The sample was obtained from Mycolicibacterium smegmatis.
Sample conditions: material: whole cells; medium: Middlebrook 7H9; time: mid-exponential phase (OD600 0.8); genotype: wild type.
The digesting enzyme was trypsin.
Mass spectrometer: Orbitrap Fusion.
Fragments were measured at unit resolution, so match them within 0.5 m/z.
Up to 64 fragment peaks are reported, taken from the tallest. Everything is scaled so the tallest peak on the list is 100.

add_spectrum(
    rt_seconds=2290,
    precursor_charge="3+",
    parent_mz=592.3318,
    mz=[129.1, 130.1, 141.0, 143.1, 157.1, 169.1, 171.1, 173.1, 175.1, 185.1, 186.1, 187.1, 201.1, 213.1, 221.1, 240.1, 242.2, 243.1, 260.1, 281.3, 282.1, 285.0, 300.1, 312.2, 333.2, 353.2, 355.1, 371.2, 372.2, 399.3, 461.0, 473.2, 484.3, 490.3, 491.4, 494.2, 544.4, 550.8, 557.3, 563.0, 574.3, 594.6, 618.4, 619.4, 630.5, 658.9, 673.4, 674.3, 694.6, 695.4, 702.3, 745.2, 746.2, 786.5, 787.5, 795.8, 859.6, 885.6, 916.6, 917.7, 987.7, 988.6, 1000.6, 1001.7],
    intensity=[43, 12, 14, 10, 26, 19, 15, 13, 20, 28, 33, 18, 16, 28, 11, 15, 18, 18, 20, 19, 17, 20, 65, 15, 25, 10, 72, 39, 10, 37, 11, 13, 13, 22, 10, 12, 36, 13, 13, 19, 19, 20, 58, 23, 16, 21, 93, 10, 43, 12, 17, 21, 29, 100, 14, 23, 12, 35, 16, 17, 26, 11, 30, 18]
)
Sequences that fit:
1. ANTTAESLAGLKPAFRK: 99%
Chemical formula: C78H131N23O24
Calculated mass: 1773.9737 Da
Matched intensity: 29%
Organism: Mycolicibacterium smegmatis
Peak annotations: 618.4 y5; 694.6 y13^2; 129.1 y1-H2O; 371.2 b4-NH3; 186.1 b2; 987.7 y9; 619.4 y5+i; 795.8 y15^2; 745.2 y14^2; 658.9 y12^2; 594.6 y11^2; 169.1 b2-NH3; 916.6 y8; 550.8 y10^2; 859.6 y7 or b9; 494.2 y9^2; 988.6 y9+i; 372.2 b4-NH3+i